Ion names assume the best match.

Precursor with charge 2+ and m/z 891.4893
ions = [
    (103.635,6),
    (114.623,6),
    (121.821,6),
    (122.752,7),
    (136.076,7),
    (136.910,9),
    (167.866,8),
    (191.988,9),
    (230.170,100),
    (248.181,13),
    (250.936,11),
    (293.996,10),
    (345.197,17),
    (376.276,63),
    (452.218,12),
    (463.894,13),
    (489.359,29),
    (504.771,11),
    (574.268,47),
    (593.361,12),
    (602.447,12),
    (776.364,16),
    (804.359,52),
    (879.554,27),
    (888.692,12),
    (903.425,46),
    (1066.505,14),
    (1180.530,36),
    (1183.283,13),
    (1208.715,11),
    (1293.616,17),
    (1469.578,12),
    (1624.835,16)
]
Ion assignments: 376.276 [y1]; 489.359 [y2]; 602.447 [y3]; 879.554 [y5]; 1208.715 [y8]; 345.197 [b1]; 574.268 [b3]; 804.359 [b5]; 903.425 [b6]; 1180.530 [b8]; 1293.616 [b9]; 776.364 [a5]; 136.076 [immonium Y]; 230.170 [whole tag]
Top hit: (+229.16)-DNDTEVYNIIK(+229.16)
Chance of being right: 0.99
Chemical formula: C73[13C]8H130N16[15N]2O26
Protein: Serine hydroxymethyltransferase (SHMT1, A0A8C0RW38)
Residues: 28-38

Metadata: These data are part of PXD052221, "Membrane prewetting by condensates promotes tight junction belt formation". Sample species: Canis lupus familiaris. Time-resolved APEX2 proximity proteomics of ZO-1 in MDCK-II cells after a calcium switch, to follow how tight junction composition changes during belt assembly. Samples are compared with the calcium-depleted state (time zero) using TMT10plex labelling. Recorded for this sample: strain: MDCK-II. The protease used was trypsin. Spectrometer: Orbitrap Fusion Lumos.